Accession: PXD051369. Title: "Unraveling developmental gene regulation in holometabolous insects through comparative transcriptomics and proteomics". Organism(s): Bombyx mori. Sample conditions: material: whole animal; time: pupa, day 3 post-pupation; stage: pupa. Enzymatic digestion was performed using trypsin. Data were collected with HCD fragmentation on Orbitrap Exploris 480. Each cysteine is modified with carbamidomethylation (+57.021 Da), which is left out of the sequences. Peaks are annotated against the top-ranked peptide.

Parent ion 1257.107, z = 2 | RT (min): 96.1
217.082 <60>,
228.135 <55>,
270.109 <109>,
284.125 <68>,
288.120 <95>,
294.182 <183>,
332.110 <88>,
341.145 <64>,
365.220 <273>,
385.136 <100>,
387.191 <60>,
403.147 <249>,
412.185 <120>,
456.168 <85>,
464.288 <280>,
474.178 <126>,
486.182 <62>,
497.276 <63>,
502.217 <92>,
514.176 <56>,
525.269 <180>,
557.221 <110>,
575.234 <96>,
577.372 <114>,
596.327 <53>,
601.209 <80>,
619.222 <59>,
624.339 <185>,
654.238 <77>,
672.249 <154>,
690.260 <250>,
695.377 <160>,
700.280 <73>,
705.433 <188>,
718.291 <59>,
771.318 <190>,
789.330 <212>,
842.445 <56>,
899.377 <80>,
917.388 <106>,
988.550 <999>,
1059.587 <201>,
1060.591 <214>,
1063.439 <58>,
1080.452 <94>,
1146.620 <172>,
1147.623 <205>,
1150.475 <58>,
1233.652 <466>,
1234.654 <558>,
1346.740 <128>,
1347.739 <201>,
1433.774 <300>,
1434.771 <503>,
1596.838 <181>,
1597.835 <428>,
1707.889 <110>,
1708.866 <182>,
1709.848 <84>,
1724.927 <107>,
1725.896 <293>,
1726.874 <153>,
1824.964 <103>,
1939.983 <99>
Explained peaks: 988.55 [y10]; 1234.65 [y13 M+1]; 1434.77 [y15 M+1]; 1233.65 [y13]; 1433.77 [y15]; 464.29 [y4]; 365.22 [y3]; 690.26 [b7]; 403.15 [b4]; 1060.59 [y11 M+1]; 789.33 [b8]; 1147.62 [y12 M+1]; 1347.74 [y14 M+1]; 1059.59 [y11]; 771.32 [b8-H2O]; 705.43 [y7]; 294.18 [y2]; 1596.84 [y16]; 525.27 [PGEGAI internal]; 1146.62 [y12]; 672.25 [b7-H2O]; 1346.74 [y14]; 412.19 [PGEGA internal]; 577.37 [y5]; 557.22 [b6-H2O]; 270.11 [b3-H2O]; 917.39 [b9]; 385.14 [b4-H2O]; 575.23 [b6]; 288.12 [b3]; 1080.45 [b10]; 332.11 [SED internal]; 899.38 [b9-H2O]; 284.13 [PGE internal]; 341.15 [PGEG internal]; 217.08 [SE internal]; 387.19 [ATDV internal]; 228.14 [VQ internal]
Top candidate: ASEDATDVQYSISSAPGEGAIVAFK
Confidence: 99%
Modified residues: none; Species: Bombyx mori; Precursor neutral mass: 2512.199 Da